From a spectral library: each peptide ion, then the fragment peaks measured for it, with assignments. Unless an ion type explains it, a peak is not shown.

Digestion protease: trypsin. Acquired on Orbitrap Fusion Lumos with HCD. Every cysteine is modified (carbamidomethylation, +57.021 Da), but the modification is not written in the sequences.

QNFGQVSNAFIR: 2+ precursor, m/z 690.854
101.071|23 [a1+]  120.081|93 [imm F]  175.120|63 [y1+]  186.088|12 [GQ internal]  225.099|34 [b2-H2O+]  226.083|34 [b2-NH3+]
243.110|40 [b2+]  288.204|14 [y2+]  333.157|17 [FGQ internal]  373.152|29 [b3-NH3+]  430.174|24 [b4-NH3+]  435.273|13 [y3+]
447.201|13 [b4+]  506.311|11 [y4+]  558.234|11 [b5-NH3+]  620.354|17 [y5+]  681.852|61 [parent-H2O++]  707.386|100 [y6+]
806.455|66 [y7+]  934.514|21 [y8+]  974.503|10 [y9-NH3+]  991.535|64 [y9+]  1138.604|35 [y10+]
Estimated probability: 99%